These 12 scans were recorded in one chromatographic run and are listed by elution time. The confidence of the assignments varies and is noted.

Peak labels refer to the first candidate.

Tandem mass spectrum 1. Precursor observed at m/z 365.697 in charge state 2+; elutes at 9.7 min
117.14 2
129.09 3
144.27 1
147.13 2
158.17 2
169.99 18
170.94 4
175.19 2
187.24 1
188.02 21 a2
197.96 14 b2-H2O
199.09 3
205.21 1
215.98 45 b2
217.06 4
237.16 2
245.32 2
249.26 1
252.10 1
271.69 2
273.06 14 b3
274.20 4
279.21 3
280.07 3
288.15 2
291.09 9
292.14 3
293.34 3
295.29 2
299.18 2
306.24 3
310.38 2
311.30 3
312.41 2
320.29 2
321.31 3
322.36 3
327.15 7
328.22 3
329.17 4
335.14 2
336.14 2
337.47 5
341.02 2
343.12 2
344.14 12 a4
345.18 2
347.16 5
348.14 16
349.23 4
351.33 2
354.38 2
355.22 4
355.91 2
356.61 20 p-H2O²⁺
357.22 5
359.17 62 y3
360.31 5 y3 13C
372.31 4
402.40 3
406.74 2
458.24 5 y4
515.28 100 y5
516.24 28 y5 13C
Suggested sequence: [+57.0215]-SAGVPSR [70%]

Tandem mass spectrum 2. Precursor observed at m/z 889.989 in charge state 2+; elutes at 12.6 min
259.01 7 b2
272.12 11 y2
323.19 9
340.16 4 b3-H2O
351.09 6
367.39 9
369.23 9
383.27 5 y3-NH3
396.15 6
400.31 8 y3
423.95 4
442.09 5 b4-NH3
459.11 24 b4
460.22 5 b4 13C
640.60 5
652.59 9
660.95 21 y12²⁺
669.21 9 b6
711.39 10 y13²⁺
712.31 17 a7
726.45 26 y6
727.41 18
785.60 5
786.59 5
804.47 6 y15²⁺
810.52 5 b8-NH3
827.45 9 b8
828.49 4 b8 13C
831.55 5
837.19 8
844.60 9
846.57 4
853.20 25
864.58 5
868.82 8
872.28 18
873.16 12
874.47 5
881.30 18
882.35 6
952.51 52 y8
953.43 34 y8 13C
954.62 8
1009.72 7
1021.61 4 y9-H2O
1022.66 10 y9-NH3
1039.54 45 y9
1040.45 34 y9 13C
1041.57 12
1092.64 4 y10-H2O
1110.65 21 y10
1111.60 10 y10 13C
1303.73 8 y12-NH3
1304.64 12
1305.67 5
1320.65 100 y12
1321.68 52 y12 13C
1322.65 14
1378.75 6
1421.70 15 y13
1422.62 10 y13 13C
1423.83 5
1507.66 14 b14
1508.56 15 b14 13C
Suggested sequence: [+57.0215]-NSVTPLASPEPTKKPR [85%]
Calculated mass: 1777.9686 Da | Intensity explained: 69% | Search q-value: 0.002 | Protein: 6-phosphofructo-2-kinase/fructose-2, 6-biphosphatase 3 splice variant 2 (Pfkfb3, A7UAK5) | Position in protein: 489-504 | Species: Mus musculus

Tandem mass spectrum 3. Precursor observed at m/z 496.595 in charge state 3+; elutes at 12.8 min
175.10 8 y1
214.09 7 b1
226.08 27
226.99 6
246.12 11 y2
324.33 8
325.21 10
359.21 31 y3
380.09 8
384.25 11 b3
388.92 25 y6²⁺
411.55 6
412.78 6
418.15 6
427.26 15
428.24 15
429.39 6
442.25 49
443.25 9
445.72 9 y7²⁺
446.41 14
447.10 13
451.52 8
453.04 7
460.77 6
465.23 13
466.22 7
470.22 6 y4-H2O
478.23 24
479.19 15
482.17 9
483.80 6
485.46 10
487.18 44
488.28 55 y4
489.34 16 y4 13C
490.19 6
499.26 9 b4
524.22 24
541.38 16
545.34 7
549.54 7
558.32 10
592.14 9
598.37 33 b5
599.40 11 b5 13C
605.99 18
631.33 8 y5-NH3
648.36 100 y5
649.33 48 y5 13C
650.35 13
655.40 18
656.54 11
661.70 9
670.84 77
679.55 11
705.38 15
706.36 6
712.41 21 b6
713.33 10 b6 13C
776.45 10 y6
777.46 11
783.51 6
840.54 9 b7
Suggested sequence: [+57.0215]-RGLDVNKC[+57.0215]EIAR [60%]

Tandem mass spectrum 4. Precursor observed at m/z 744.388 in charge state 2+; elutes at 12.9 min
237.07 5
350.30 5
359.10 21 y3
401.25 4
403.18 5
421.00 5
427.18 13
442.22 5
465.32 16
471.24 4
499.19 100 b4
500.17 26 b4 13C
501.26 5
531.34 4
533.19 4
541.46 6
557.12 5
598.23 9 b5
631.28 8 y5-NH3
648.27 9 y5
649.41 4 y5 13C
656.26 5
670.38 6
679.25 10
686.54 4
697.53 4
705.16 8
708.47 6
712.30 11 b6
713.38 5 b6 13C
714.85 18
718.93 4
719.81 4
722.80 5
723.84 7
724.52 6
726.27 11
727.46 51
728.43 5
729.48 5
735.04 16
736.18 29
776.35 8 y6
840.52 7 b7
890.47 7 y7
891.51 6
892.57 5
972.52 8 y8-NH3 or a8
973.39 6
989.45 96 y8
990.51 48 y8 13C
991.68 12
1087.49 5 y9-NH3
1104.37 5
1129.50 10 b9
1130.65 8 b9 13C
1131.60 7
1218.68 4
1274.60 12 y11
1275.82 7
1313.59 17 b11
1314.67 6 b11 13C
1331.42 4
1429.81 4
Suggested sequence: [+57.0215]-RGLDVNKC[+57.0215]EIAR [40%]

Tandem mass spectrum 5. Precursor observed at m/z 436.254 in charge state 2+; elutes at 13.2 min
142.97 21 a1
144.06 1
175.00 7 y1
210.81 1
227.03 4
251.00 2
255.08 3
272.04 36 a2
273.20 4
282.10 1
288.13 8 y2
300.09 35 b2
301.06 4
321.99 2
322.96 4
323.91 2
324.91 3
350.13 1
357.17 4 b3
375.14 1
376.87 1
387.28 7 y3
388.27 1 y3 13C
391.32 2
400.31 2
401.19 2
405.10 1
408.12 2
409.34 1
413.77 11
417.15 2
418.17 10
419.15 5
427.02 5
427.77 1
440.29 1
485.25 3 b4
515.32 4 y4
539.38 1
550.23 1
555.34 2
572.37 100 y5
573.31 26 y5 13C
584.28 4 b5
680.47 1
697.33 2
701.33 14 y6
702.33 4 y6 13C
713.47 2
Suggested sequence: [+57.0215]-LEGQVLR [85%]
Calculated mass: 870.4923 Da | Intensity explained: 75% | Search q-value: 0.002

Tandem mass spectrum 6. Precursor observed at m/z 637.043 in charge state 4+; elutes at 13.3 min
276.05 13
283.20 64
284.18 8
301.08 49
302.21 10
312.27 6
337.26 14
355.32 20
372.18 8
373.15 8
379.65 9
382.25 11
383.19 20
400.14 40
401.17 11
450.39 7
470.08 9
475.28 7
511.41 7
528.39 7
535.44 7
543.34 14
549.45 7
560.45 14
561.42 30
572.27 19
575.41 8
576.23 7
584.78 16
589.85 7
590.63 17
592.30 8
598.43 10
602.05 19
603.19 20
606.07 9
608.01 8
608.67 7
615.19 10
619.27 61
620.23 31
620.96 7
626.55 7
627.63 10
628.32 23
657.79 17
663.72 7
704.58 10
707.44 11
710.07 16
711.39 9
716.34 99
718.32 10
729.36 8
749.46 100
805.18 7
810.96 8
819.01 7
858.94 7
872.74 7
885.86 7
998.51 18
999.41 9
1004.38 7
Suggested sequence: none found

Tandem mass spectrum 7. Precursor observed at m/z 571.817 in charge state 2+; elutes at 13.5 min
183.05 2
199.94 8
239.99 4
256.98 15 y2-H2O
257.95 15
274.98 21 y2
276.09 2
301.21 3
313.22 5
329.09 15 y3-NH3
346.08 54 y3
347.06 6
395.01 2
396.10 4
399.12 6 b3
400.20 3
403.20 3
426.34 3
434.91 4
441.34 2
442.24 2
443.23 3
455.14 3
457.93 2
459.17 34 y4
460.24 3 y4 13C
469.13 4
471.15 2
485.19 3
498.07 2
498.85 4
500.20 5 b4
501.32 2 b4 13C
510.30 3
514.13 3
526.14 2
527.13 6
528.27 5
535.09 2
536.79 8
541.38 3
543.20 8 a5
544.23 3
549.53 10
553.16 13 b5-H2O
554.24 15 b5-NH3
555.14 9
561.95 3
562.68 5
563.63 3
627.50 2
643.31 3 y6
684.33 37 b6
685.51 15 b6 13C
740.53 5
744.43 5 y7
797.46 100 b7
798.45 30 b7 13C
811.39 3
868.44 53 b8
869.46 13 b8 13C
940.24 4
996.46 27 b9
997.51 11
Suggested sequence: [+57.0215]-ANRTALLAQQ [70%]

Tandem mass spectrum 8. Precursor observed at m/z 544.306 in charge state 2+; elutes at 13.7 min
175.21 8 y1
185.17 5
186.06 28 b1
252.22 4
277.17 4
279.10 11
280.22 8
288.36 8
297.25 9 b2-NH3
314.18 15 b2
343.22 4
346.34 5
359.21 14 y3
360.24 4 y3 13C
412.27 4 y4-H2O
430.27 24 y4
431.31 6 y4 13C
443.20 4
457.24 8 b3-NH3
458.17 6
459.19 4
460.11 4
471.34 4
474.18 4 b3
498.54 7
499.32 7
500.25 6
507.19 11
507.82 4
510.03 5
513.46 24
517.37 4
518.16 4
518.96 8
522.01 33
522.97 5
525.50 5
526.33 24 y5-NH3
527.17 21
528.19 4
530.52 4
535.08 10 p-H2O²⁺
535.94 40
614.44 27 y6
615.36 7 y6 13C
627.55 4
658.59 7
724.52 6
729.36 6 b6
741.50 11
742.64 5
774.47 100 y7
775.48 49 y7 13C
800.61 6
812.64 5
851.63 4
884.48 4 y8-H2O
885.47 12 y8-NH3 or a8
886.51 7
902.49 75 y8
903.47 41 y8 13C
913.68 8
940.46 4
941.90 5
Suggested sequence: [+57.0215]-KQC[+57.0215]ALAALR [90%]
Calculated mass: 1086.5968 Da | Intensity explained: 59% | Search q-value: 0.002 | Protein: 6-phosphofructo-2-kinase/fructose-2, 6-biphosphatase 3 splice variant 2 (Pfkfb3, A7UAK5) | Position in protein: 100-108 | Species: Mus musculus

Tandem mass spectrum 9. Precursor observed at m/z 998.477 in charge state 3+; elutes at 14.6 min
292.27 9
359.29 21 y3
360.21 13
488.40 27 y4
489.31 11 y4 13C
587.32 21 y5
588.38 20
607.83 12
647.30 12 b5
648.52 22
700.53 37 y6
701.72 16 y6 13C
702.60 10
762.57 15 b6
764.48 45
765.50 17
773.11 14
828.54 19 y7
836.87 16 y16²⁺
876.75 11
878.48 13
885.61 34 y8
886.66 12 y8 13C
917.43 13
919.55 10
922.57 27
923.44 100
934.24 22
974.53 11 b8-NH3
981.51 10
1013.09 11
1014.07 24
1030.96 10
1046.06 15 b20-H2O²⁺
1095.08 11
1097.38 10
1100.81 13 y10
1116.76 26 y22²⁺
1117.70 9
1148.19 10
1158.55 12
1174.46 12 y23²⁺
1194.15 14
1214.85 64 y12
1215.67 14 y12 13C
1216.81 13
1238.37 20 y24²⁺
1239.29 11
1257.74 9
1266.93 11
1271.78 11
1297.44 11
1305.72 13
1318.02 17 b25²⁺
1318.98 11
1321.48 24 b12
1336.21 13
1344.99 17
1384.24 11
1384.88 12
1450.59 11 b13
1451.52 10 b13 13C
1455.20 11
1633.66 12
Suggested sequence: [+57.0215]-LNPHKDNDGASDEAEEGGSQGKLVEALR [70%]

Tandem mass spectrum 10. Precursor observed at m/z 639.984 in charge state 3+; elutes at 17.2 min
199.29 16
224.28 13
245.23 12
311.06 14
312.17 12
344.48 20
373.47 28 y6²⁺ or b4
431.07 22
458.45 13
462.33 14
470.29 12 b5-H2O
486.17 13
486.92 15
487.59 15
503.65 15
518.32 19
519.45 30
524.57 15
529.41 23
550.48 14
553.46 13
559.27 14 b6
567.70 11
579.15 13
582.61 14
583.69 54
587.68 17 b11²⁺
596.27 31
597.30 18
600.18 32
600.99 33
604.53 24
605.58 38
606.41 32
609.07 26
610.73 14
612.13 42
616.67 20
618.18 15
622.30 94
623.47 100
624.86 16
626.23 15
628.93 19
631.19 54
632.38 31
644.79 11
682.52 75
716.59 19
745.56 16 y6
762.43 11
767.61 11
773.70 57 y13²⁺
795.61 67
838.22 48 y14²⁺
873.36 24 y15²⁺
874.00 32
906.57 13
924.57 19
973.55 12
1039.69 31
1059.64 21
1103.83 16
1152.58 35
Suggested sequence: TAAEN[+0.9840]AEKIEDELKAER [35%]

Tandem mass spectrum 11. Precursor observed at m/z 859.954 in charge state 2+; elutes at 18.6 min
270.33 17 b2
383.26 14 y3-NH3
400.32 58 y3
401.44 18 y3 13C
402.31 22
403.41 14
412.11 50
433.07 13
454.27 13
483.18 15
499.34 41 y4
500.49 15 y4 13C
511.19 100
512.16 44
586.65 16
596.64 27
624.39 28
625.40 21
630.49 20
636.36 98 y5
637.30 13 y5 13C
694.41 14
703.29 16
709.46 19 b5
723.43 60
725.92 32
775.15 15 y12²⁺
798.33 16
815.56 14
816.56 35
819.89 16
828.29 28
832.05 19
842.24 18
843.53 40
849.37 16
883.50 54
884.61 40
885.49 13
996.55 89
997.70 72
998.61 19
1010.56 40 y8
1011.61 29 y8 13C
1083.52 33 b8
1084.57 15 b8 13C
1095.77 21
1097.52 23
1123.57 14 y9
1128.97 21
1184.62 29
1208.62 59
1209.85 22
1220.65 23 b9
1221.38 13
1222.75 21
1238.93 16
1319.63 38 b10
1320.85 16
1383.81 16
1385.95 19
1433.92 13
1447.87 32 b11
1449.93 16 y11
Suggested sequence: [+57.0215]-IVYYLM[+15.9949]NIHVQPR [85%]
Calculated mass: 1717.8974 Da | Intensity explained: 30% | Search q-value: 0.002 | Protein: 6-phosphofructo-2-kinase/fructose-2, 6-biphosphatase 3 splice variant 2 (Pfkfb3, A7UAK5) | Position in protein: 235-247 | Species: Mus musculus

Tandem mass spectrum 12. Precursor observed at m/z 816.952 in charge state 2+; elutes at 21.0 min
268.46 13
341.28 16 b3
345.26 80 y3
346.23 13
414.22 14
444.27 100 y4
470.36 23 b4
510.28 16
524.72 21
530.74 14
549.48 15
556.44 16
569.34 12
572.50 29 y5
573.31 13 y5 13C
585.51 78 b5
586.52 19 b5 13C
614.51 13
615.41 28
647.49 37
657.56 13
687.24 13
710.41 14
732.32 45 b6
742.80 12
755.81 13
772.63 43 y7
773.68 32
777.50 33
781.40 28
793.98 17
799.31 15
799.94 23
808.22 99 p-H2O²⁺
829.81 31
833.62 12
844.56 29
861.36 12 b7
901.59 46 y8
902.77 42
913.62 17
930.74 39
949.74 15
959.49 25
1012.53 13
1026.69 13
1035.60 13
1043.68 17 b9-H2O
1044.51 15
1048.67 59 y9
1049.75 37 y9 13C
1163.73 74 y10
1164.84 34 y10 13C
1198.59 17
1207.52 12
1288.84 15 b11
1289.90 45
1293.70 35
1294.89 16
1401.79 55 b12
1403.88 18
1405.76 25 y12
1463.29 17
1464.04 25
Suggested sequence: [+57.0215]-LGLEDFESLKVIGR [85%]
Calculated mass: 1631.8883 Da | Intensity explained: 51% | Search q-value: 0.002 | Protein: Serine/threonine-protein kinase 38 (Stk38, Q91VJ4) | Position in protein: 84-97 | Species: Mus musculus

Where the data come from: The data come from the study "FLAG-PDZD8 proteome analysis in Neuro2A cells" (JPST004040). The sample derives from Mus musculus. Anti-FLAG immunopurification from whole cell extracts, SDS-PAGE with silver staining, in-gel digestion, shotgun LC-MS/MS on an LTQ Orbitrap. The sample: strain: Neuro2A; material: cells; extract: anti-FLAG immunoprecipitate, SDS-PAGE gel. Proteolytic enzyme: trypsin. MS/MS on LTQ Orbitrap, fragmentation by CID. Fragment m/z values are accurate only to about 0.5.